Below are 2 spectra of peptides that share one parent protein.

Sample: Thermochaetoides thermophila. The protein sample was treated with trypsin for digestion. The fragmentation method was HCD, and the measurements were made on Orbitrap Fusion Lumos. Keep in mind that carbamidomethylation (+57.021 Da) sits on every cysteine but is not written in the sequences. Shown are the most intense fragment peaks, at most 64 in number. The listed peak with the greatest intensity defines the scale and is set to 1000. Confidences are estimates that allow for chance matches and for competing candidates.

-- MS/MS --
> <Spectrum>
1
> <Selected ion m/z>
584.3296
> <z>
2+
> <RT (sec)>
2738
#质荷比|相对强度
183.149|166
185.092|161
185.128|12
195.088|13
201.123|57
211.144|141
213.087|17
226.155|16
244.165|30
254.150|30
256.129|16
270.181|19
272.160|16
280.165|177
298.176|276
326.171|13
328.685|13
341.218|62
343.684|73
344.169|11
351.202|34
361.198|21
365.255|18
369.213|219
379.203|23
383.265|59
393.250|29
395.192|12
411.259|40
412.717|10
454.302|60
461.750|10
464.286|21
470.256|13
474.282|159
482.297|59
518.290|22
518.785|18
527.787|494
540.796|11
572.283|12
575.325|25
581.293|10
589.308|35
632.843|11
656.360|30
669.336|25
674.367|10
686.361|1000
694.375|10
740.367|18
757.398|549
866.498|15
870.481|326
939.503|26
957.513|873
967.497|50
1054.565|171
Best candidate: LPSLAPDLWR
Probability correct: 0.99
Runners-up: none
Fragment assignments: a2 = 183.149; internal PS = 185.092; internal LA = 185.128; internal SL = 201.123; b2 = 211.144; internal PD = 213.087; internal SLA-H2O = 254.150; a3 = 270.181; internal SLA = 272.160; b3-H2O = 280.165; b3 = 298.176; internal PDL = 326.171; y5++ = 343.684; y2-NH3 = 344.169; y2 = 361.198; internal PSLA = 369.213; y6++ = 379.203; a4 = 383.265; b4-H2O = 393.250; b4 = 411.259; a5 = 454.302; b5-H2O = 464.286; y8-H2O++ = 470.256; y3 = 474.282; b5 = 482.297; y9-H2O++ = 518.785; y9++ = 527.787; y4-NH3 = 572.283; p-H2O++ = 575.325; internal PSLAPD = 581.293; y4 = 589.308; y5-NH3 = 669.336; y5 = 686.361; b7 = 694.375; y6-NH3 = 740.367; y6 = 757.398; y7 = 870.481; y8-H2O = 939.503; y8 = 957.513; y9 = 1054.565

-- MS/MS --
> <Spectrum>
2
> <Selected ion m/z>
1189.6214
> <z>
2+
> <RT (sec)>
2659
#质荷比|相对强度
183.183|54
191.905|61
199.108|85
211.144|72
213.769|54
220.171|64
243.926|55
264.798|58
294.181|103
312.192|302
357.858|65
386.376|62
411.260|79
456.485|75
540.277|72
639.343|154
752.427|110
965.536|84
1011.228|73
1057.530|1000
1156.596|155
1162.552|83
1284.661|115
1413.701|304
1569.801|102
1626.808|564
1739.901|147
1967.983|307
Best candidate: TPLVGGNIGGVEQVPTTFATTYR
Probability correct: 0.99
Runners-up: none
Fragment assignments: b2 = 199.108; internal PL = 211.144; b3-H2O = 294.181; b3 = 312.192; b4 = 411.260; y4 = 540.277; b7 = 639.343; b8 = 752.427; b11 = 965.536; y9 = 1057.530; y10 = 1156.596; y11 = 1284.661; y12 = 1413.701; y14 = 1569.801; y15 = 1626.808; y16 = 1739.901; y19 = 1967.983

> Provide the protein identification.
Peptide hydrolase (CTHT_0068250, G0SH07, Chaetomium thermophilum).

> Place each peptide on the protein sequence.
TPLVGGNIGGVEQVPTTFATTYR (659-681), LPSLAPDLWR (902-911).

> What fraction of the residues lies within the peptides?
33 of 1039 amino acid residues (3%).